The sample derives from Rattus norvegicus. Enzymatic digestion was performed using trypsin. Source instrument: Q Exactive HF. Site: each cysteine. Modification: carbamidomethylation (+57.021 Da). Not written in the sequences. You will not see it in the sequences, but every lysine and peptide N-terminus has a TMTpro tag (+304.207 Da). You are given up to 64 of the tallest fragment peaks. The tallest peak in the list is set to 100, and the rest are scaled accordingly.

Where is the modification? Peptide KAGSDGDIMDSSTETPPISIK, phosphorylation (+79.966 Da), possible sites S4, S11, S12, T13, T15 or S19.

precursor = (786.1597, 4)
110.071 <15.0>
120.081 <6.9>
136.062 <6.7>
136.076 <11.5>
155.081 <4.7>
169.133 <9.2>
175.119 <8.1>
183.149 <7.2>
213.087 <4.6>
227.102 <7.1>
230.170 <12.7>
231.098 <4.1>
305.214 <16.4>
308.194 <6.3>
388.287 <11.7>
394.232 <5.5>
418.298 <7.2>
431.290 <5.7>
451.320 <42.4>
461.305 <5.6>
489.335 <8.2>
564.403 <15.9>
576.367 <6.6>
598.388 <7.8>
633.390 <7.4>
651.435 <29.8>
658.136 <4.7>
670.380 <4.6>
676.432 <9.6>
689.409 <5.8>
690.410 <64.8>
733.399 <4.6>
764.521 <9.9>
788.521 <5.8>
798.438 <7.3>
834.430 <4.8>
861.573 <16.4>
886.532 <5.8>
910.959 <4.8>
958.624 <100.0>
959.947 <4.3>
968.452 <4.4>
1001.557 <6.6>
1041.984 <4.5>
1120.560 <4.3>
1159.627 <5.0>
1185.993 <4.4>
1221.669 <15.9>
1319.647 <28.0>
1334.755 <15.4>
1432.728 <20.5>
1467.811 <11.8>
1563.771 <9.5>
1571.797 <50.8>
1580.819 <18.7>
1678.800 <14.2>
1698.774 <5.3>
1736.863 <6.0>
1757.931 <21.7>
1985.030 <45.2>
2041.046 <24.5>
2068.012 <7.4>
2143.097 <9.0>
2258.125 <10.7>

Position of the modification: S4. Written out: KAGS(+79.97)DGDIMDSSTETPPISIK. Ion evidence (b7 at 1319.647, b8 at 1432.728 and b10 at 1678.800) fits S4, not S11. The ion evidence from b7 at 1319.647, b8 at 1432.728 and b10 at 1678.800 matches a modified S4 and not a modification on S12. The evidence from b7 at 1319.647, b8 at 1432.728 and b10 at 1678.800 fits S4 and not T13.

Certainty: 0.99
Explained peaks: 451.320 [y1], 564.403 [y2], 651.435 [y3], 764.521 [y4], 861.573 [y5], 431.290 [y5^2], 958.624 [y6], 1319.647 [b7], 1432.728 [b8], 1563.771 [b9], 1678.800 [b10], 1041.984 [b14^2], 1221.669 [b7-98], 1334.755 [b8-98], 733.399 [b9-98^2], 1580.819 [b10-98], 834.430 [b11-98^2], 968.452 [b13-18^2], 213.087 [internal TE-18], 231.098 [internal TE], 305.214 [whole tag]